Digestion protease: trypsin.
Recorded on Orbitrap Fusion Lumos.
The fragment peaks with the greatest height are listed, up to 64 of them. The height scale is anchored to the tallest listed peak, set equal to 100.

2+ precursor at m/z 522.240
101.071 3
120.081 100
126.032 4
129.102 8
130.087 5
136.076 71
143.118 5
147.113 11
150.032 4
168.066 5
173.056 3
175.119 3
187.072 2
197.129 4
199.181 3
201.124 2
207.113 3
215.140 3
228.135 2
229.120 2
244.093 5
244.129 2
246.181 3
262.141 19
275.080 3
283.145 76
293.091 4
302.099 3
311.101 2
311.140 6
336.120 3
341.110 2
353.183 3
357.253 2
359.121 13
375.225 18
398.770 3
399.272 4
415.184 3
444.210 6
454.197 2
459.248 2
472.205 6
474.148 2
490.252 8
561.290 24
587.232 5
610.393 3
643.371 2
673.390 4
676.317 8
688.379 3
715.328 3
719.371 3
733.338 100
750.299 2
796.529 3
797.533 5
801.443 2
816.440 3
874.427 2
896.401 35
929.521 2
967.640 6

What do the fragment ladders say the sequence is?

Charge 2+ and m/z 522.240 put the neutral mass of the precursor at 1042.465 Da.

In the y series, reading runs from the C-terminus and begins at water plus a proton (19.018):
y1 147.113: +128.095 = K
y2 262.141: +115.028 = D
y3 375.225: +113.084 = L/I
y4 490.252: +115.027 = D
y5 561.290: +71.038 = A
y6 676.317: +115.027 = D
y7 733.338: +57.021 = G
y8 896.401: +163.063 = Y
From the end of the y ladder to the whole peptide (MH+): 147.07 = F

Matched to FYGDADLDK, 1042.461 Da calc. These steps cannot tell L from I.

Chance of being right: 99%
Matched peaks:
- 120.08: imm. F
- 129.10: y1-H2O
- 130.09: y1-NH3
- 136.08: imm. Y
- 147.11: y1
- 173.06: int. GD
- 187.07: int. DA
- 201.12: int. DL-CO
- 229.12: int. DL
- 244.09: int. GDA
- 244.13: y2-H2O
- 262.14: y2
- 283.15: a2
- 302.10: int. DAD
- 311.14: b2
- 336.12: int. YGD
- 359.12: int. GDAD
- 375.23: y3
- 415.18: int. DADL
- 490.25: y4
- 561.29: y5
- 676.32: y6
- 715.33: y7-H2O
- 733.34: y7
- 896.40: y8